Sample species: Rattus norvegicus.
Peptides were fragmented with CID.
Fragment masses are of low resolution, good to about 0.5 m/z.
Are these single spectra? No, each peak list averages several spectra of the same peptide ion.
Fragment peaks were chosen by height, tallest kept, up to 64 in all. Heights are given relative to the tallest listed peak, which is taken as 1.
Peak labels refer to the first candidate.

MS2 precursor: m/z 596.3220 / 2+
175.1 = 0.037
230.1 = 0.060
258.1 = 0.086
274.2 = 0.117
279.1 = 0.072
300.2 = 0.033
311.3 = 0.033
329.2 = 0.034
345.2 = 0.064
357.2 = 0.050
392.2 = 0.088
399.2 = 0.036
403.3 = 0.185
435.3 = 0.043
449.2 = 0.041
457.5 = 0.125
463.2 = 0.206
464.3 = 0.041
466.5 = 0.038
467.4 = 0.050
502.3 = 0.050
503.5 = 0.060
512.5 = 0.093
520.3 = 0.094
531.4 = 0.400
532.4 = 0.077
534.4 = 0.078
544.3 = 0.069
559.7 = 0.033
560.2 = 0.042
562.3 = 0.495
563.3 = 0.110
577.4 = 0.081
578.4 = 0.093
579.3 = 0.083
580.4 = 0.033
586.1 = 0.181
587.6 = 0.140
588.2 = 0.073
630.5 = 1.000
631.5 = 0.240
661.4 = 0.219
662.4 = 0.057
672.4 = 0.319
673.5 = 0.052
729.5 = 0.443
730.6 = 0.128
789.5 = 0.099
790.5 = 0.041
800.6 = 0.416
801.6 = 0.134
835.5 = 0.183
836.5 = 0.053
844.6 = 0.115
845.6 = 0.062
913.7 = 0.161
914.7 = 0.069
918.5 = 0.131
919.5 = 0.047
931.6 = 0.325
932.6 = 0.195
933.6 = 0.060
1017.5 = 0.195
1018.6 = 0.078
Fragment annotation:
175.1,y1 +R
274.2,y2 +V
403.3,y3 +E
531.4,y4 +Q
630.5,y5 +V
729.5,y6 +V
800.6,y7 +A
913.7,y8 +I
457.5,y8^2+
279.1,b2 +YD
392.2,b3 +I
463.2,b4 +A
562.3,b5 +V
661.4,b6 +V
789.5,b7 +Q
918.5,b8 +E
1017.5,b9 +V
544.3,b5-H2O
435.3,a4
534.4,a5
587.6,prec-H2O^2+
464.3,b4 isotope
532.4,y4 isotope
563.3,b5 isotope
631.5,y5 isotope
662.4,b6 isotope
730.6,y6 isotope
790.5,b7 isotope
801.6,y7 isotope
914.7,y8 isotope
919.5,b8 isotope
1018.6,b9 isotope
Candidate: YDIAVVQEVR (0.99)
Modifications: none | Formula: C53H86N14O17 | Monoisotopic mass: 1190.6295 Da | Share of listed intensity explained: 67% | Protein match: Deoxyribonuclease-1 (Dnase1, P21704) | Protein positions: 54-63 | Protein's organism: Rattus norvegicus | Residues whose order the peaks leave open: Y1-D2